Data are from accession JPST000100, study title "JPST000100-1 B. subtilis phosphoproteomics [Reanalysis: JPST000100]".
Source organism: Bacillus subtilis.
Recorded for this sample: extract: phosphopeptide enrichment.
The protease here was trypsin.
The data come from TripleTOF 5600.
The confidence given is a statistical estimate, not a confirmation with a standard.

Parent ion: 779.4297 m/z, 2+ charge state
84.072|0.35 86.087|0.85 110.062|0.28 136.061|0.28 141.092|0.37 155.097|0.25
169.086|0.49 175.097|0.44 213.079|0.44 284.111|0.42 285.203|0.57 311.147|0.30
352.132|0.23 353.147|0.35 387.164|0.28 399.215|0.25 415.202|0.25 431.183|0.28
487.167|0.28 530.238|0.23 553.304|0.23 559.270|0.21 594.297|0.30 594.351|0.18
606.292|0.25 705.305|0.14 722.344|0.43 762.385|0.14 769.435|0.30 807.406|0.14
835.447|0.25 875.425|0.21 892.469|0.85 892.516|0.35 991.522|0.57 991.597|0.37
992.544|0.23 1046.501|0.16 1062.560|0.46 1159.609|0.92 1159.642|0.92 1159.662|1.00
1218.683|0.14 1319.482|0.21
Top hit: AVIDPAVGLQGYQAR, 0.99
Modified residues: none; Mass error: +8.8 ppm; Share of listed intensity explained: 26%; Cleavages seen: 7 of 14; Protein's organism: Bacillus subtilis; Order not shown by the fragments: A1-D4, G11-R15
Annotation:
b4 399.215
y5 594.297
y6 722.344
y7 835.447
y8-NH3 875.425
y8 892.469
y9 991.522
y10 1062.560
y11 1159.609